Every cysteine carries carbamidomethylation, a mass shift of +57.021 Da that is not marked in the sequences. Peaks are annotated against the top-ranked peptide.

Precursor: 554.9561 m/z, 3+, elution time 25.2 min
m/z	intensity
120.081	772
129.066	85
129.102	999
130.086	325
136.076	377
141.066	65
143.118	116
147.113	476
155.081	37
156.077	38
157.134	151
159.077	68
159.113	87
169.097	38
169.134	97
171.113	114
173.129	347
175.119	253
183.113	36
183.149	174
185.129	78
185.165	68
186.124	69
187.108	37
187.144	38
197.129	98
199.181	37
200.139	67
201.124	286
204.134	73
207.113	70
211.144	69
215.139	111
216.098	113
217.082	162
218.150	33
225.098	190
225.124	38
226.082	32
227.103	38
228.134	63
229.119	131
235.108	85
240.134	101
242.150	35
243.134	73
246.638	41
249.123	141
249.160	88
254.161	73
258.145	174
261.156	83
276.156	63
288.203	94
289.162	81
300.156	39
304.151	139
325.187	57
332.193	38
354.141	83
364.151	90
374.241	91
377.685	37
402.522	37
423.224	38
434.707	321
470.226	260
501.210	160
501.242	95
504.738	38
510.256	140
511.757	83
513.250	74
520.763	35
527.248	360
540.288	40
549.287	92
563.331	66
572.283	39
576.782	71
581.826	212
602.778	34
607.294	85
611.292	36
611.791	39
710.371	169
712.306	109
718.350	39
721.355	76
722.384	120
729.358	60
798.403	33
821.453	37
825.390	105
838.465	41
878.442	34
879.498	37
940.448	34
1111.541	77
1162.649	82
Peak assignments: [(147.113, "y1 +K"), (276.156, "y2 +E"), (423.224, "y3 +F"), (510.256, "y4 +S"), (710.371, "y6 +SI"), (838.465, "y7 +K"), (1162.649, "y11"), (581.826, "y11++"), (225.098, "b2 +HS"), (354.141, "b3 +E"), (501.210, "b4 +F"), (712.306, "b7 +PGG"), (825.390, "b8 +L"), (520.763, "b10++ +KS"), (129.102, "y1-H2O"), (130.086, "y1-NH3"), (258.145, "y2-H2O"), (511.757, "b10-H2O++"), (228.134, "int(GGL)"), (325.187, "int(PGGL)"), (364.151, "int(SEF)"), (120.081, "imm(F)")]
Shortlist:
* HSEFPGGLKSISFEK, very strong, 99%
Molecular formula: C76H115N19O23; Error: +3.1 ppm; Bonds covered: 11 of 14; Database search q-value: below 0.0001; From protein: Large ribosomal subunit protein uL13 (rplM, B6ELJ5); Protein positions: 77-91; Observed mass: 1661.846 Da

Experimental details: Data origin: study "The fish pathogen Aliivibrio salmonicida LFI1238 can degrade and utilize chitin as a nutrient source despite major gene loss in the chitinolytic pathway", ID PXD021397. The specimen is from Aliivibrio salmonicida LFI1238. Sample details: strain: LFI1238; medium: minimal medium with 1% beta-chitin as sole carbon source; time: mid-exponential phase. Cleavage enzyme: trypsin. Fragmentation was carried out by HCD, with Q Exactive as the instrument.